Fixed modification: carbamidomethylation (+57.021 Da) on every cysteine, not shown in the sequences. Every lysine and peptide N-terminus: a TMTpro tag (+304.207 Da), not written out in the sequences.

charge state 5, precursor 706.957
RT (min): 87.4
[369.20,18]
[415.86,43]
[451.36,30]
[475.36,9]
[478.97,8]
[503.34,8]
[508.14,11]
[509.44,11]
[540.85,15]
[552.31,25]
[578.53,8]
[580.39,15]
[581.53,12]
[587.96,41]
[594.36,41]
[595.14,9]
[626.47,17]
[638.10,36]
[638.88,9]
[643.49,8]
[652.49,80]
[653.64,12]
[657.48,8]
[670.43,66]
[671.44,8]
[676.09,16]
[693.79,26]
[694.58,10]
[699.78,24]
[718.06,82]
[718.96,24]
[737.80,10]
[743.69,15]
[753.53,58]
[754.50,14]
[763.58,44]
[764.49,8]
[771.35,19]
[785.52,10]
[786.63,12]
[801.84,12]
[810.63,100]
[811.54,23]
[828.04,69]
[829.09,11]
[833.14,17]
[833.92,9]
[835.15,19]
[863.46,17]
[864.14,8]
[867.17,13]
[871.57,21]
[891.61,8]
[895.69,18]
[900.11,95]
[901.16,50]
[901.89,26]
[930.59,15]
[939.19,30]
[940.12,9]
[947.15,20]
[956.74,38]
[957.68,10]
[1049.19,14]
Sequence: KPDCDDWESGLNAMECALHLEK
Probability: 99%
Chemical formula: C133[13C]21H243N33[15N]6O48S3 | Calculated mass: 3529.7461 Da | Intensity explained: 57% | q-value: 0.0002 | Protein's organism: Homo sapiens
Peak annotations: 810.63 y11++, 900.11 b10++ or y20+++, 718.06 y9++, 652.49 y8++, 828.04 b8++, 670.43 b6++, 753.53 y10++, 763.58 b7++, 415.86 y4++, 587.96 y7++, 956.74 b11++, 451.36 y1+, 939.19 y14++, 871.57 b9++, 895.69 y13++, 540.85 y11+++, 580.39 y2+, 1049.19 b13++, 867.17 y12++, 475.36 b3++, 578.53 y12+++

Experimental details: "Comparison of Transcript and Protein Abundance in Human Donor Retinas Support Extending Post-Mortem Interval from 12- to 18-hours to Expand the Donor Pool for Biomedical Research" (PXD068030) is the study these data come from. The sample derives from Homo sapiens. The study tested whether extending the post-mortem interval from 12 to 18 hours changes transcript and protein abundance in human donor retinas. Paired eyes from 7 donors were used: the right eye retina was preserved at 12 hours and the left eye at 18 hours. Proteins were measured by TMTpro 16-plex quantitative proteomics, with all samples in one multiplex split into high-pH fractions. Digestion protease: trypsin. Instrument: Orbitrap Eclipse; fragmentation: CID. Fragment tolerance: 0.5 m/z.